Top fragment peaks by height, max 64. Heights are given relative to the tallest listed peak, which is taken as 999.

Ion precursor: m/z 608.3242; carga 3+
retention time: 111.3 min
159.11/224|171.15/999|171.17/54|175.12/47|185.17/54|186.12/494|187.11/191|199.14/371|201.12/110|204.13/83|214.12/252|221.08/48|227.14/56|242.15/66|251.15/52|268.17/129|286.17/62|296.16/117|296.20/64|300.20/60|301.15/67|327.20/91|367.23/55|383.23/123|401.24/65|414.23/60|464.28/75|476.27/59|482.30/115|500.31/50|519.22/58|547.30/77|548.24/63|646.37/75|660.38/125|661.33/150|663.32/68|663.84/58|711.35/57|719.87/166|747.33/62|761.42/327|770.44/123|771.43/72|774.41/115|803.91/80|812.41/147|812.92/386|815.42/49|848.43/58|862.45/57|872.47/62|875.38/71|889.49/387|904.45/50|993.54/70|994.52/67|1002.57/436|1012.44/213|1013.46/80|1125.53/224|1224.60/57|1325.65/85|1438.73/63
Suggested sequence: no peptide assigned

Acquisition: The material is from Cricetulus griseus. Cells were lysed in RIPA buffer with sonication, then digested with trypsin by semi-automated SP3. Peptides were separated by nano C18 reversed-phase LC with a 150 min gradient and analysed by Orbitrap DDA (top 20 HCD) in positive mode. Recorded for this sample: strain: CHO-K1 (monoclonal antibody producing); material: cells; medium: SFM-II; treatment: temperature shift to 31 °C. The digesting enzyme was trypsin. Instrument: Orbitrap Eclipse, HCD.